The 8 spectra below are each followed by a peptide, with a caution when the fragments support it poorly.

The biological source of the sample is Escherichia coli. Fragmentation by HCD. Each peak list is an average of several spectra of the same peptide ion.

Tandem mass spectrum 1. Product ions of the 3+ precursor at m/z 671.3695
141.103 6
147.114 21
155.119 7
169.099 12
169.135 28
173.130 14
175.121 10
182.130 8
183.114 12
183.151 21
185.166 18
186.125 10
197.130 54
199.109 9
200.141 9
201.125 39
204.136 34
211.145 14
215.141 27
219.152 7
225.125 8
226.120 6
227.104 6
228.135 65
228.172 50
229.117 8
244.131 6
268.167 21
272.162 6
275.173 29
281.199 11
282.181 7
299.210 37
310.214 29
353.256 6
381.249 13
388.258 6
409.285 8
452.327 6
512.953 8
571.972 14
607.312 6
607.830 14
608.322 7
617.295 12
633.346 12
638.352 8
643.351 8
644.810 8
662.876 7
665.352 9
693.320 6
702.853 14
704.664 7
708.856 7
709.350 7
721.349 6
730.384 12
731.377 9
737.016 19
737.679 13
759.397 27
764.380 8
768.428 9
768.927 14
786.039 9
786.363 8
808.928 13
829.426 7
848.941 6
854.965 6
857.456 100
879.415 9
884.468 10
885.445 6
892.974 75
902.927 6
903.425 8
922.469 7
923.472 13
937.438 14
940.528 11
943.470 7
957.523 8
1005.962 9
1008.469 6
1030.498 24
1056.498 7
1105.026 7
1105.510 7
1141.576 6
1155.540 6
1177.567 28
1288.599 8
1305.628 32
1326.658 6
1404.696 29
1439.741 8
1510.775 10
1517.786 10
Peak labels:
* 169.10 = y1 +K-[+21.9819]
* 226.12 = y2 +G
* 829.43 = y9
* 943.47 = y10 +N
* 1030.50 = y11 +S
* 1177.57 = y12 +F
* 1305.63 = y13 +Q
* 1404.70 = y14 +V
* 702.85 = y14^2+
* 1517.79 = y15 +I
* 759.40 = y15^2+
* 808.93 = y16^2+ +V
* 857.46 = y17^2+ +P
* 571.97 = y17^3+
* 892.97 = y18^2+ +A
* 638.35 = y19^3+ +K
* 228.17 = b2 +VK
* 299.21 = b3 +A
* 1288.60 = y13-17
* 644.81 = y13-17^2+
* 848.94 = y17-17^2+
* 884.47 = y18-17^2+
* 211.15 = b2-17
* 281.20 = b3-18
* 282.18 = b3-17
* 141.10 = b3-18^2+
* 268.17 = internal APV
* 310.21 = internal PVI
* 381.25 = internal APVI
* 409.29 = internal PVIV
Suggested sequence: VKAPVIVQFSNGGASFIAGK plus a sodium ion in place of a proton (+21.982 Da), site not determined
Est. probability: 99%
Protein's organism: Escherichia coli

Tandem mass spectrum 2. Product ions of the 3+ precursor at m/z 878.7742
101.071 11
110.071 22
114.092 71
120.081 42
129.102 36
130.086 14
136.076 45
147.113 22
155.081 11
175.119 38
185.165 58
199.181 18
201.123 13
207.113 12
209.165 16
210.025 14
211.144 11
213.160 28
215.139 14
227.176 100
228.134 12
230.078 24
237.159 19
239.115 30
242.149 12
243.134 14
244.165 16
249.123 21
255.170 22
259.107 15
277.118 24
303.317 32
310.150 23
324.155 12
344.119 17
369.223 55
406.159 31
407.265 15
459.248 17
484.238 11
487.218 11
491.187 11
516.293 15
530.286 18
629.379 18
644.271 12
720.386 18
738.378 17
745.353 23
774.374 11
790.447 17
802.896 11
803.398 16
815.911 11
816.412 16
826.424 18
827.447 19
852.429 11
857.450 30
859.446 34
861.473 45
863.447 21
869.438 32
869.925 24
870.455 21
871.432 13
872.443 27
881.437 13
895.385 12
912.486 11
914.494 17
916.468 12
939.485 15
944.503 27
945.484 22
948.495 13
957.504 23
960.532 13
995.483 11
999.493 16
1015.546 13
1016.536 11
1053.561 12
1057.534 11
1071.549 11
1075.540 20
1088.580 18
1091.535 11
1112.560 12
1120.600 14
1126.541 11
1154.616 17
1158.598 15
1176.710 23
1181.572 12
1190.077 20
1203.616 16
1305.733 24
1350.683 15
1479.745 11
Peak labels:
* 147.11 = y1 +K
* 720.39 = y7
* 857.45 = y8 +H
* 1158.60 = y11 +TTV
* 738.38 = y14^2+ +GLM[+15.9949]
* 802.90 = y15^2+ +E
* 859.45 = y16^2+ +I
* 944.50 = y18^2+ +GI
* 213.16 = b2 +VI
* 129.10 = y1-18
* 130.09 = y1-17
* 530.29 = y5-18
* 939.49 = y9-17
* 827.45 = y16-64^2+
* 912.49 = y18-64^2+
* 185.17 = a2
* 101.07 = immonium Q
* 110.07 = immonium H
* 120.08 = immonium F
* 803.40 = y15^2+ 13C
Suggested sequence: VIND[+43.9898]NFGIIEGLM[+15.9949]TTVHATTATQK
Est. probability: 90%
Backbone bonds with an ion: 9 of 23
Protein's organism: Escherichia coli

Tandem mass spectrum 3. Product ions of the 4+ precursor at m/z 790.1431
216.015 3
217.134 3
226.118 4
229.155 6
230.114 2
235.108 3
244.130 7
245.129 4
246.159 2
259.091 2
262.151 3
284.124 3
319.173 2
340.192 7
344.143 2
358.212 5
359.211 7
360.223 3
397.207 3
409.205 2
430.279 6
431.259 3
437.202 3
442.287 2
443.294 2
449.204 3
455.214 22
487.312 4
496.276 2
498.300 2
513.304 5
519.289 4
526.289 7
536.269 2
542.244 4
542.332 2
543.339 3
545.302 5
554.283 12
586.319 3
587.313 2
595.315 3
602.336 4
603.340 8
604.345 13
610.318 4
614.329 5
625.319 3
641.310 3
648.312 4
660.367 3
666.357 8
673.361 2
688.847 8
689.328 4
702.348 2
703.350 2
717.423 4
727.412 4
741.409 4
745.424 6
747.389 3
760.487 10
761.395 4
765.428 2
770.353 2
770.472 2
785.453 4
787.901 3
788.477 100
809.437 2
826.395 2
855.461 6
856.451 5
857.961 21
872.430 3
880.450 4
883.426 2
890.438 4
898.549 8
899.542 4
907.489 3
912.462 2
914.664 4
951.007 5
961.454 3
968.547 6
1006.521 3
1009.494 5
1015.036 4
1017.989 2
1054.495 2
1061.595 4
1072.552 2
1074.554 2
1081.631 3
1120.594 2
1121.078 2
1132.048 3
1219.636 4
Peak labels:
* 246.16 = y2 +AR
* 430.28 = y4 +AL
* 545.30 = y5 +D
* 648.31 = y6 +C
* 761.40 = y7 +I
* 890.44 = y8 +E
* 1074.55 = y10 +AL
* 513.30 = b5
* 741.41 = b7 +ID
* 855.46 = b8 +N
* 968.55 = b9 +L
* 1081.63 = b10 +L
* 872.43 = y8-18
* 437.20 = y8-17^2+
* 496.28 = b5-17
* 826.40 = b15-17^2+
* 856.45 = b8 13C
Suggested sequence: KLGVDIDNLLC[+57.0215]SQPDTGEQALEICDALAR
Est. probability: 90%
Backbone bonds with an ion: 12 of 28
Protein's organism: Escherichia coli

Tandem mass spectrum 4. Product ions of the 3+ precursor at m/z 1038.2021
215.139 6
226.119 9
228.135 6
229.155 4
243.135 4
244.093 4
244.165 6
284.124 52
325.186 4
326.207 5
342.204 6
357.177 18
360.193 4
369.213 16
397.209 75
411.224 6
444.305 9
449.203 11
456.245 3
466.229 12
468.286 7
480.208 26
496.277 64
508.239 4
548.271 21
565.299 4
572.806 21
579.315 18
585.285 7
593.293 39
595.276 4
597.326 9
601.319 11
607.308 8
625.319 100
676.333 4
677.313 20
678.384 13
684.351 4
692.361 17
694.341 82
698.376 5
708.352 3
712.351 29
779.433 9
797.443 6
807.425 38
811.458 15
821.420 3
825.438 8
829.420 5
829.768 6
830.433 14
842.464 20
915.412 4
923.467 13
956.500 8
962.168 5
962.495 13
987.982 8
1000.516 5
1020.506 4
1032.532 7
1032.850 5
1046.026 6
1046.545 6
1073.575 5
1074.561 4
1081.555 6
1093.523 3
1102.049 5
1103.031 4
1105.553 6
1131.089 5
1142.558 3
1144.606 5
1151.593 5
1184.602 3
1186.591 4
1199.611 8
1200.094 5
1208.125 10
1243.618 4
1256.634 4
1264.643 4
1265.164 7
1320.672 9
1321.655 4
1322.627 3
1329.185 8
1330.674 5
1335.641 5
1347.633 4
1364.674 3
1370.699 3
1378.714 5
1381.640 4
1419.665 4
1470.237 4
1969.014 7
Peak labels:
* 444.31 = y3 +IRR
* 1144.61 = y9
* 572.81 = y9^2+
* 830.43 = y13^2+
* 923.47 = y15^2+ +AD
* 987.98 = y16^2+ +E
* 1102.05 = y18^2+ +LD
* 1151.59 = y19^2+ +V
* 1208.13 = y20^2+ +L
* 1264.64 = y21^2+ +I
* 1329.19 = y22^2+ +E
* 1378.71 = y23^2+ +V
* 962.17 = y24^3+ +Q
* 1000.52 = y25^3+ +D
* 357.18 = b3 +LDQ
* 456.25 = b4 +V
* 585.29 = b5 +E
* 698.38 = b6 +I
* 811.46 = b7 +L
* 1969.01 = b17
* 678.38 = y5-18
* 821.42 = y13-18^2+
* 1093.52 = y18-17^2+
* 1142.56 = y19-18^2+
* 1199.61 = y20-17^2+
* 1200.09 = b21-18^2+
* 1032.53 = parent-17^3+
* 962.50 = y24^3+ 13C
* 1032.85 = parent-17^3+ 13C
* 1265.16 = y21^2+ 13C
Suggested sequence: LDQVEILVLDEADRMLDMGFIHDIRR
Est. probability: 90%
Backbone bonds with an ion: 13 of 25
Protein's organism: Escherichia coli

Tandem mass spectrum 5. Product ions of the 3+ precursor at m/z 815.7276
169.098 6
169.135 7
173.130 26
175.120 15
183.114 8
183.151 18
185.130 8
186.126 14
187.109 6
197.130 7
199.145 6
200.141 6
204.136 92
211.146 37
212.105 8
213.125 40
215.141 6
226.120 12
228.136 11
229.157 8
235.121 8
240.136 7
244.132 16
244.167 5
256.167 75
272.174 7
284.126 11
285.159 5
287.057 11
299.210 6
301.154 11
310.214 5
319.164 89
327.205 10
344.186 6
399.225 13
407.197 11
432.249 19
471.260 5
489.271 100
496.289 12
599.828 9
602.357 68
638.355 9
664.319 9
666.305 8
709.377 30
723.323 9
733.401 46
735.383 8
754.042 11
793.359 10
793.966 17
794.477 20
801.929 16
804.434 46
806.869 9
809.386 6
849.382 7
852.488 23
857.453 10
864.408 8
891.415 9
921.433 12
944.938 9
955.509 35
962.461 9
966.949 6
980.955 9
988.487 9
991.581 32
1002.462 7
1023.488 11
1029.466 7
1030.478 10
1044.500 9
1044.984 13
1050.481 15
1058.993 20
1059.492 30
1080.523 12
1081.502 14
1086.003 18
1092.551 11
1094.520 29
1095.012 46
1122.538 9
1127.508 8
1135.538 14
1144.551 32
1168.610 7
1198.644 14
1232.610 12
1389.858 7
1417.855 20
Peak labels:
* 204.14 = y2 +GK
* 319.16 = y3 +D
* 432.25 = y4 +I
* 489.27 = y5 +G
* 602.36 = y6 +L
* 733.40 = y7 +M
* 804.43 = y8 +A
* 256.17 = b3 +GVV
* 327.21 = b4 +A
* 186.13 = y2-18
* 187.11 = y2-17
* 301.15 = y3-18
* 471.26 = y5-18
* 299.21 = a4
* 226.12 = internal GVS-18
* 244.13 = internal GVS
* 285.16 = internal QGV
* 399.23 = internal LGID
Suggested sequence: GVVACSAGNHAQGVSLSCAMLGIDGK
Est. probability: 90%
Backbone bonds with an ion: 9 of 25
Protein's organism: Escherichia coli

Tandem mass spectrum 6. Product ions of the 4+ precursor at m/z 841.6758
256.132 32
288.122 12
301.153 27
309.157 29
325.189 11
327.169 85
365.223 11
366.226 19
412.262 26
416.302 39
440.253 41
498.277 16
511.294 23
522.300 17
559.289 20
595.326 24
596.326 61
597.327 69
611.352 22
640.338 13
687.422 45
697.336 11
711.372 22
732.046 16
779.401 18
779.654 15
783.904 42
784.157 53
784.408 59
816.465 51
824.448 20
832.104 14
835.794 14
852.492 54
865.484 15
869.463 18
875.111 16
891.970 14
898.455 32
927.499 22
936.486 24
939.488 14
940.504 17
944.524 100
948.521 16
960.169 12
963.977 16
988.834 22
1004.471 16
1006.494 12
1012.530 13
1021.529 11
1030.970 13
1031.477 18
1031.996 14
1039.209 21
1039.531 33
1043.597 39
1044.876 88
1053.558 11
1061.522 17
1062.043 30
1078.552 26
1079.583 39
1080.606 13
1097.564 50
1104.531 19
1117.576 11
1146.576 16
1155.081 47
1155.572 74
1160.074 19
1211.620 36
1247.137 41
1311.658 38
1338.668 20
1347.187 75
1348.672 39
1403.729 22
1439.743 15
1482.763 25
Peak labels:
* 416.30 = y3 +KIR
* 687.42 = y6 +GVD
* 816.47 = y7 +E
* 944.52 = y8 +Q
* 1043.60 = y9 +V
* 522.30 = y9^2+
* 1062.04 = y18^2+
* 1097.56 = y19^2+ +A
* 732.05 = y19^3+
* 1155.08 = y20^2+ +D
* 1211.62 = y21^2+ +I
* 1247.14 = y22^2+ +A
* 1311.66 = y23^2+ +E
* 927.50 = y8-17
* 595.33 = y10-17^2+
* 1155.57 = y20^2+ 13C
Suggested sequence: PAS[+203.0794]AIVEAIDAGQRQFGENYVQEGVDKIR
Est. probability: 65%
Alternatives: PASAIVEAIDAGQRQFGEN[+203.0794]YVQEGVDKIR 25%
Localization is not certain.

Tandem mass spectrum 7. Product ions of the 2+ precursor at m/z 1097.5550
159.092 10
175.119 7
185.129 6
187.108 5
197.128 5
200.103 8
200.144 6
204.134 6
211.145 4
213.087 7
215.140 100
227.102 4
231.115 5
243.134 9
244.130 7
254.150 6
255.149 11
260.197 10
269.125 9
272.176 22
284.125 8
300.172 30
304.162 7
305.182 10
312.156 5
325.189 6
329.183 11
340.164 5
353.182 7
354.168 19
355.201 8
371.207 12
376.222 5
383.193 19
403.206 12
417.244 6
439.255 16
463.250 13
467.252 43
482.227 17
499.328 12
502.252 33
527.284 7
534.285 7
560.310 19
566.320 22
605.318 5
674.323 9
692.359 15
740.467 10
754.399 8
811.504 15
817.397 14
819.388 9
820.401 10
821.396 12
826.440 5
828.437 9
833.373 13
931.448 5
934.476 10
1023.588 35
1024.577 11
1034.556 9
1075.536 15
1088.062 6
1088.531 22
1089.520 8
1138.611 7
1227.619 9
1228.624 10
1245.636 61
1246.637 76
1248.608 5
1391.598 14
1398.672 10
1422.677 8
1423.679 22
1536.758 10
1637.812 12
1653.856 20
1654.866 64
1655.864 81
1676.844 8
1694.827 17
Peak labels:
* 204.13 = y2 +GK
* 305.18 = y3 +T
* 376.22 = y4 +A
* 463.25 = y5 +S
* 534.29 = y6 +A
* 605.32 = y7 +A
* 692.36 = y8 +S
* 821.40 = y9 +E
* 934.48 = y10 +I
* 1245.64 = y13 +PDV
* 300.17 = b2 +WL
* 371.21 = b3 +A
* 187.11 = y2-17
* 1227.62 = y13-18
* 1228.62 = y13-17
* 482.23 = b4-17
* 931.45 = b8-18
* 272.18 = a2
* 1088.53 = parent-18^2+
* 312.16 = internal PDV
* 159.09 = immonium W
* 1246.64 = y13 13C
Suggested sequence: WLAQGTIY[+15.9949]PDVIESAASATGK
Est. probability: 99%
Backbone bonds with an ion: 12 of 20
Protein's organism: Escherichia coli

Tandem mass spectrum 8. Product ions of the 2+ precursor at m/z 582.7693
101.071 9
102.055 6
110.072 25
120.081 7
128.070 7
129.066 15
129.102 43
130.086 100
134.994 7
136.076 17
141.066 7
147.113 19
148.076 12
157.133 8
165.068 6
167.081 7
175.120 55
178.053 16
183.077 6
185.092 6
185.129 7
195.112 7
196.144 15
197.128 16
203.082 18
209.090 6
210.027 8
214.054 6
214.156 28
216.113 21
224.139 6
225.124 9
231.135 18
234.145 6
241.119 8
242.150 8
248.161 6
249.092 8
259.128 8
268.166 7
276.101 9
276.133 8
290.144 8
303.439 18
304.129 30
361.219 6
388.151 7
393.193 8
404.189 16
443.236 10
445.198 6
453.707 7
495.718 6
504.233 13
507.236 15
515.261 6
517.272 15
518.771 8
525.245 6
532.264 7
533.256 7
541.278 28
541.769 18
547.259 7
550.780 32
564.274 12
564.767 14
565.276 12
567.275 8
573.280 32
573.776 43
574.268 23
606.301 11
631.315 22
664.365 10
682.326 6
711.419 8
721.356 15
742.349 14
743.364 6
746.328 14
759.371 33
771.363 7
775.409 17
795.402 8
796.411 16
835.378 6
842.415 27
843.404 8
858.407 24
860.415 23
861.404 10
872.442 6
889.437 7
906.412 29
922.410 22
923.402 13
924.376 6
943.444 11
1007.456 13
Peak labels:
* 175.12 = y1 +R
* 290.14 = y2 +D
* 404.19 = y3 +N
* 517.27 = y4 +L
* 631.32 = y5 +N
* 759.37 = y6 +Q
* 906.41 = y7 +M[+15.9949]
* 453.71 = y7^2+
* 1007.46 = y8 +T
* 504.23 = y8^2+
* 259.13 = b2 +[+58.0055]-VT
* 742.35 = y6-17
* 842.42 = y7-64
* 445.20 = y7-17^2+
* 495.72 = y8-17^2+
* 241.12 = b2-18
* 388.15 = b3-18
* 130.09 = a1
* 231.14 = a2
* 101.07 = immonium Q
* 743.36 = y6-17 13C
Suggested sequence: [+58.0055]-VTM[+15.9949]QNLNDR
Est. probability: 99%
Backbone bonds with an ion: 8 of 8